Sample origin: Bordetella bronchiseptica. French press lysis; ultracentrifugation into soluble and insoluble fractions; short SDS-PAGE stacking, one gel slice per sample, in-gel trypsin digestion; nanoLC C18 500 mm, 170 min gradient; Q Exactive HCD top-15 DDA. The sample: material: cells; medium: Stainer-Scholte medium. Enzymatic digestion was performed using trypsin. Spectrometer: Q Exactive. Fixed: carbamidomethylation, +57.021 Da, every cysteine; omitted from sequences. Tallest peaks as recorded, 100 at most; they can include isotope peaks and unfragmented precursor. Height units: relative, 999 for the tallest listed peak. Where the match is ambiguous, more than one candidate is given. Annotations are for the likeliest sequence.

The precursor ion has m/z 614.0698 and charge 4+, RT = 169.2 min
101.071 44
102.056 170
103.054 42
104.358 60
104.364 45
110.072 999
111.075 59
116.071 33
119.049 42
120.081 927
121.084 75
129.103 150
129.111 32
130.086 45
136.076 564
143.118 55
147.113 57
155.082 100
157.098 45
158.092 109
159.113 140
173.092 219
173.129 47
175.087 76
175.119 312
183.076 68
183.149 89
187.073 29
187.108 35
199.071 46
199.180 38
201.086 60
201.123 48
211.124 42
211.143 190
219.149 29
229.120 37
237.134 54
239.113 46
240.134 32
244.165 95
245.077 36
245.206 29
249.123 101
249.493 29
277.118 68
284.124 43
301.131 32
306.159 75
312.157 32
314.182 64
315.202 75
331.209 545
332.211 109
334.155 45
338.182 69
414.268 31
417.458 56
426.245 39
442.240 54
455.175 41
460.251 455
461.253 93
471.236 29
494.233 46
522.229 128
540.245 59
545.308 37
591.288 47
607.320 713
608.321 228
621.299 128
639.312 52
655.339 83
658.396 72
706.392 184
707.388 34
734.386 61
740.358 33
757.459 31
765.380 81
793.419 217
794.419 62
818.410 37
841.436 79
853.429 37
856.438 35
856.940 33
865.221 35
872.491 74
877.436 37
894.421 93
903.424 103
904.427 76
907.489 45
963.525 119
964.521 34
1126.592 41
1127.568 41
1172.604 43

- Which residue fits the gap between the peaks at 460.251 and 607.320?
  Observed 147.069, residue mass 147.068, matched to phenylalanine (F).

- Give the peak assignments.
  175.119,y1
331.209,y3
460.251,y4
607.320,y5
706.392,y6
793.419,y7
963.525,y9
1126.592,y10
201.086,b2
540.245,b5
639.312,b6
853.429,b8
158.092,y1-NH3
314.182,y3-NH3
442.240,y4-H2O
183.076,b2-H2O
284.124,b3-H2O
522.229,b5-H2O
621.299,b6-H2O
734.386,b7-H2O
1172.604,b11-H2O
655.339,b12-H2O++
765.380,b14-H2O++
102.056,a1
173.092,a2
129.103,internal GV-CO
157.098,internal GV
159.113,internal SV-CO
173.129,internal SL-CO
187.073,internal EG
187.108,internal SV
201.123,internal SL
237.134,internal HV
239.113,internal TH
249.123,internal FE-CO
277.118,internal FE
301.131,internal HY
338.182,internal THV
471.236,internal LHYG
110.072,imm. H
120.081,imm. F
136.076,imm. Y
111.075,imm. H M+1
121.084,imm. F M+1
332.211,y3 M+1
461.253,y4 M+1
608.321,y5 M+1
794.419,y7 M+1
964.521,y9 M+1

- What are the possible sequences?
  EATTHVLTHSLHYGLSVFEGVR
Probability: 0.99
Lower-ranked matches: none